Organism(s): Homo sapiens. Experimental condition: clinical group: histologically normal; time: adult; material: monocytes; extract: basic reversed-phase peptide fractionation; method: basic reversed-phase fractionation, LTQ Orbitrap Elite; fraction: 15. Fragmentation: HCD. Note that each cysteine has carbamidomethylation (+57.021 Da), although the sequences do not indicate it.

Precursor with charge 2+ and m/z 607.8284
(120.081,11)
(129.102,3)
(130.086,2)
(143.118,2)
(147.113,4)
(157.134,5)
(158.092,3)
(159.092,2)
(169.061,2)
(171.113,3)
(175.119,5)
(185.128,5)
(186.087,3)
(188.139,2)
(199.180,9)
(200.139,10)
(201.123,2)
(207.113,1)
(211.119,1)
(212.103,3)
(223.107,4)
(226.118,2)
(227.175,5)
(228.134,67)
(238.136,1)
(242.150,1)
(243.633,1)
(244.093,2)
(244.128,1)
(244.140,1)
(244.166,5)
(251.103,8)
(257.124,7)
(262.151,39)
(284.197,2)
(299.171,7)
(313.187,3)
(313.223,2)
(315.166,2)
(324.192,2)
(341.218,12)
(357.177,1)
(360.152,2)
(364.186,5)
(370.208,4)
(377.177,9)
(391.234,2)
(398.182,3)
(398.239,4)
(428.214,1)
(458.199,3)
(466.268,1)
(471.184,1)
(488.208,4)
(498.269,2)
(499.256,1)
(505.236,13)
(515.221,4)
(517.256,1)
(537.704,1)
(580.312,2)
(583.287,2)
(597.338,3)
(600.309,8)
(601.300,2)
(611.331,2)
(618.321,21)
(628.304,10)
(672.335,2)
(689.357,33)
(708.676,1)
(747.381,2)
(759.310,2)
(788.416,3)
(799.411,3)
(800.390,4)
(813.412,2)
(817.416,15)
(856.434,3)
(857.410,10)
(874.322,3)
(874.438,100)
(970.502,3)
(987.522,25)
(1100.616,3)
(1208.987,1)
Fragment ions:
y8: 874.44
b2: 228.13
y2: 262.15
y6: 689.36
y9: 987.52
y5: 618.32
y7: 817.42
y4: 505.24
b3: 341.22
y8-NH3: 857.41
a2: 200.14
int(LL-CO): 199.18
y3: 377.18
y5-H2O: 600.31
int(LGQ): 299.17
int(GQA): 257.12
int(AL): 185.13
int(AL-CO): 157.13
y1: 175.12
int(LL): 227.18
b4: 398.24
y4-NH3: 488.21
int(LGQA): 370.21
y7-NH3: 800.39
y7-H2O: 799.41
int(LG): 171.11
y1-NH3: 158.09
b6: 597.34
y8-H2O: 856.43
y9-NH3: 970.50
int(GQ): 186.09
int(QAL): 313.19
a3: 313.22
int(LLG): 284.20
y5-NH3: 601.30
int(LG-CO): 143.12
y6-NH3: 672.34
b6-NH3: 580.31
y3-NH3: 360.15
int(QD): 244.09
int(LQ): 242.15
int(LQD): 357.18
y2-H2O: 244.14
int(ALQD): 428.21
Rank 1: [Carbamyl]-ALLGQALQDSR
Confidence: 99%
PTMs: carbamylation on the N-terminus
Theoretical neutral mass: 1213.6415 Da
Error: +0.6 ppm
Intensity explained: 80%